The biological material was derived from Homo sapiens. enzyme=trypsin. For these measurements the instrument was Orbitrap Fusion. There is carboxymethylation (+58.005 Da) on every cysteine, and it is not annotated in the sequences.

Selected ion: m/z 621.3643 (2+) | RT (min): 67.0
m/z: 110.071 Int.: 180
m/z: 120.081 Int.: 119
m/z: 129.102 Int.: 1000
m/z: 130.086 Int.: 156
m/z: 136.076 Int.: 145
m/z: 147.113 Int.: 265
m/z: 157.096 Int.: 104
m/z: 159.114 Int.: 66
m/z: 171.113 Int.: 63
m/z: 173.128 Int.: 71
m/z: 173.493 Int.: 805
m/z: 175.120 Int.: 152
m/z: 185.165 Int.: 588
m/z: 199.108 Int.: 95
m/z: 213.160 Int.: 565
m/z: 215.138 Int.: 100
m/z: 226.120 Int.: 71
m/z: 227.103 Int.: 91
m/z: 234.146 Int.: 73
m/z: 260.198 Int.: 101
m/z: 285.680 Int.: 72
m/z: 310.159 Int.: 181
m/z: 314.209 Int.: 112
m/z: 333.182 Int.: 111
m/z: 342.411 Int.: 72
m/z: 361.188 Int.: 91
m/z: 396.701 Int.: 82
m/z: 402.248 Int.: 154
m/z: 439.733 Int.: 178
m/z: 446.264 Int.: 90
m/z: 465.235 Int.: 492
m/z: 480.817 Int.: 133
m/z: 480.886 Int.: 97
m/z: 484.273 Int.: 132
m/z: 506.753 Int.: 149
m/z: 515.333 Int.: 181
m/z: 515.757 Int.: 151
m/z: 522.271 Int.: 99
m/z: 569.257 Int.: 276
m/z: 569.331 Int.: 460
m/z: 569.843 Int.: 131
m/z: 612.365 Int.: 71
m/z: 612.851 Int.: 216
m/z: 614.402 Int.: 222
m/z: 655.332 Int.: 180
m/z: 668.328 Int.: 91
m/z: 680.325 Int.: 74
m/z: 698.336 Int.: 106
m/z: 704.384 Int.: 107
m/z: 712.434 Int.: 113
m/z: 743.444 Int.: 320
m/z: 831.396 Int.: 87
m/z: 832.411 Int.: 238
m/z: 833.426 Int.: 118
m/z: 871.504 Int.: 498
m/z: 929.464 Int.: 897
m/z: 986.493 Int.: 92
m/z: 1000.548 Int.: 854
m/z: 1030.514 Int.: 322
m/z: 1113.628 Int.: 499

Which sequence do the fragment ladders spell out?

Precursor m/z 621.3643, charge 2+, neutral mass 1240.714 Da.

In the y series, reading runs from the C-terminus and begins at water plus a proton (19.018):
y1 175.120: +156.102 = R
y3 402.248: +227.128 = a gap (could be A + R, or L/I + N, or Q + V, in either order)
y4 515.333: +113.085 = L/I
y5 614.402: +99.069 = V
y6 743.444: +129.042 = E
y7 871.504: +128.060 = Q
y8 1000.548: +129.044 = E
y9 1113.628: +113.080 = L/I
Intact peptide (MH+) less the final y ion: 128.09 = K

These steps get as far as KLEQEVL{227.128}R, leaving the gaps open. L stands for leucine or isoleucine, which have the same mass.

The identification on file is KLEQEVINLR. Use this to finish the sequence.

227.128: NL, 227.127 by calculation
Calculated mass 1240.714 Da; observed 1240.714 Da.

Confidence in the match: 0.99
What each peak is:
175.120  y1+
402.248  y3+
515.333  y4+
612.365  prec-H2O++
612.851  prec-NH3++
614.402  y5+
743.444  y6+
871.504  y7+
1000.548  y8+
1113.628  y9+